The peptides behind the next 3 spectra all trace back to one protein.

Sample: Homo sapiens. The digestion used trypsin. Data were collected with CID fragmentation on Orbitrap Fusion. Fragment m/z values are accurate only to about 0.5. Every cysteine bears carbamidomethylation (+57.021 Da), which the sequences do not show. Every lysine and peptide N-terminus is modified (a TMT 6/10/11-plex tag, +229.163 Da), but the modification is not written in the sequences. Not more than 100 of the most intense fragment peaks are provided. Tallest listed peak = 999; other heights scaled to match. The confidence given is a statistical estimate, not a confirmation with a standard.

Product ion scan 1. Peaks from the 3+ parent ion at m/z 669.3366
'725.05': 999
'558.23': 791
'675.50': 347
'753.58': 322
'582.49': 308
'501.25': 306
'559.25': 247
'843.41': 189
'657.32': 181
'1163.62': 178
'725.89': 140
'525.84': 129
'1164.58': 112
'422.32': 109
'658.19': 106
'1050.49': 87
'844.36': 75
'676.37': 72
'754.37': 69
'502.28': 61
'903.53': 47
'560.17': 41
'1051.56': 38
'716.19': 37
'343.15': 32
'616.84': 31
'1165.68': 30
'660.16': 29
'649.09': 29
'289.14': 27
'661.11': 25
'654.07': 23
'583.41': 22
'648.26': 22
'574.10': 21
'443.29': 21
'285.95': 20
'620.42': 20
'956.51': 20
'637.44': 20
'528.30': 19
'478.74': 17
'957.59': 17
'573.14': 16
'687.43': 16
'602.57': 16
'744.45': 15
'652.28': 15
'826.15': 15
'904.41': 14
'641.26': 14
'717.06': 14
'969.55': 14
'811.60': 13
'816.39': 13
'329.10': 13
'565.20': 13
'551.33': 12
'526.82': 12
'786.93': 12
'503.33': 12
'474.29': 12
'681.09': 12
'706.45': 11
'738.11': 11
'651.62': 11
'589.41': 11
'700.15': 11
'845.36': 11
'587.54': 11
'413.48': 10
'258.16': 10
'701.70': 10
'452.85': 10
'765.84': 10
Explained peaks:
725.05 → b11++
558.23 → y5+
675.50 → b10++
753.58 → b12++
582.49 → b9++
501.25 → y4+
559.25 → y5+ M+1
843.41 → y7+
657.32 → y6+
1163.62 → b9+
525.84 → b8++
1164.58 → b9+ M+1
422.32 → y7++
1050.49 → b8+
844.36 → y7+ M+1
502.28 → b3+
903.53 → b7+
1051.56 → b8+ M+1
289.14 → y2+
904.41 → b7+ M+1
503.33 → b3+ M+1
Possible peptides: {"TGNANTDFIWVGPDNR": "99%"}

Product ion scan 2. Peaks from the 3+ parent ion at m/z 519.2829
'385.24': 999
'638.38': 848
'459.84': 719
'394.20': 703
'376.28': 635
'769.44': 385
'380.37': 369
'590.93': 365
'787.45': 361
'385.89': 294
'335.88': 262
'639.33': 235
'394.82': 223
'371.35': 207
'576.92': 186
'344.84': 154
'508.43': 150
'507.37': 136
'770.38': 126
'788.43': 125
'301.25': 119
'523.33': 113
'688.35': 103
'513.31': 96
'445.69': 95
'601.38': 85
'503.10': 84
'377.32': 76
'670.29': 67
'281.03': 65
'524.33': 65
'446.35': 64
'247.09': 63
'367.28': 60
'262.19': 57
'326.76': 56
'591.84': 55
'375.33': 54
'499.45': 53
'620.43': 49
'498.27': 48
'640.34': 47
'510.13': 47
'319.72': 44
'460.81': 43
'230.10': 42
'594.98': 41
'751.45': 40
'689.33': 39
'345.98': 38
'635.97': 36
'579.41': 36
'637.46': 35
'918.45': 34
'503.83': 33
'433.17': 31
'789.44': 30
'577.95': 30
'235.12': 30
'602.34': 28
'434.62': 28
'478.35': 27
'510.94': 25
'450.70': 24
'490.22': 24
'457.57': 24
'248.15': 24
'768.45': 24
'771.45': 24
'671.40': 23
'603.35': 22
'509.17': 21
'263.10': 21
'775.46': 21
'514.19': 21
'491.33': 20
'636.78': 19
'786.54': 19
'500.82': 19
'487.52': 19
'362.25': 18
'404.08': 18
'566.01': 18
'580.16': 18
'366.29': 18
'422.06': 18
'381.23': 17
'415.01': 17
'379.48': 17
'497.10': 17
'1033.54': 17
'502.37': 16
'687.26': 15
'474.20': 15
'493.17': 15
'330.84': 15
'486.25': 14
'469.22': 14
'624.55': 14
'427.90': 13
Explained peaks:
385.24 → y4++
638.38 → y3+
459.84 → b6++
394.20 → b5++
376.28 → y1+
769.44 → y4+
590.93 → b8++
787.45 → b5+
335.88 → b4-H2O++
639.33 → y3+ M+1
344.84 → b4++
508.43 → b7-H2O++
770.38 → y4+ M+1
788.43 → b5+ M+1
301.25 → b3++
523.33 → y2+
688.35 → b4+
601.38 → b3+
377.32 → y1+ M+1
367.28 → b1+
751.45 → y4-H2O+
689.33 → b4+ M+1
918.45 → b6+
602.34 → b3+ M+1
478.35 → y6++
1033.54 → b7+
Possible peptides: {"HFSSVMDFK": "99%"}

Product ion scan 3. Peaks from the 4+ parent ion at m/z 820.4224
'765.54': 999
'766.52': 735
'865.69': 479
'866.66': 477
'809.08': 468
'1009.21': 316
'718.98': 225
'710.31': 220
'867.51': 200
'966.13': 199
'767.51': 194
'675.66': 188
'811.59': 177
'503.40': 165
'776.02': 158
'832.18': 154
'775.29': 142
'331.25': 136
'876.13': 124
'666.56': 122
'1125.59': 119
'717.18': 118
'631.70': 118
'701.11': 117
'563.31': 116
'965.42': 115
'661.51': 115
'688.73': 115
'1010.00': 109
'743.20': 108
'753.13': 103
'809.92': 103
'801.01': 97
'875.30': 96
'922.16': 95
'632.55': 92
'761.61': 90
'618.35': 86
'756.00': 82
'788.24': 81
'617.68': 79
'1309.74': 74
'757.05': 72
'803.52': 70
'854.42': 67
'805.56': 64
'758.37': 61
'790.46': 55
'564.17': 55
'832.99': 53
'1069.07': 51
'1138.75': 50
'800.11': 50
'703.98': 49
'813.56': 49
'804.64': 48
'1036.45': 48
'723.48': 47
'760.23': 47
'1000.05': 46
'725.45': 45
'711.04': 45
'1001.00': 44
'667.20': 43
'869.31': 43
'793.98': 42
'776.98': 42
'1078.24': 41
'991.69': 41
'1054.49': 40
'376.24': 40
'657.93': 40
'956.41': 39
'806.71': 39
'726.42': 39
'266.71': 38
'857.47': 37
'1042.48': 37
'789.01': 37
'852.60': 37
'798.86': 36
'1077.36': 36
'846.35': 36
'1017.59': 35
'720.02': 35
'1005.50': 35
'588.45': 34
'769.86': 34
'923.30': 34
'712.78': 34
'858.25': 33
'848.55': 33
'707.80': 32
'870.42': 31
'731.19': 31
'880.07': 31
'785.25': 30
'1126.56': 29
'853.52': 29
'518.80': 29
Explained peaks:
765.54 → y13++
865.69 → y15++
809.08 → y14++
1009.21 → y18++
718.98 → b11++ or y19+++
675.66 → b10++
811.59 → b22+++
503.40 → y7++
832.18 → b13++
775.29 → b12++
331.25 → y3++
1125.59 → b8+
717.18 → y12++
631.70 → b9++
563.31 → b8++
965.42 → y17++
661.51 → y3+
875.30 → b14++
922.16 → y16++
1309.74 → b24++
725.45 → b4+
1054.49 → b7+
376.24 → y1+
1005.50 → y7+
588.45 → b3+
1126.56 → b8+ M+1
Possible peptides: {"NMLHQSNAHSSILSPGPASDASADERK": "99%"}

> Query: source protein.
Amphoterin-induced protein 2 (AMIGO2, Q86SJ2).

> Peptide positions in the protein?
HFSSVMDFK (247-255), TGNANTDFIWVGPDNR (314-329), NMLHQSNAHSSILSPGPASDASADERK (433-459).

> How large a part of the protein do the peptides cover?
The covered part amounts to 52 of 522 residues (10%).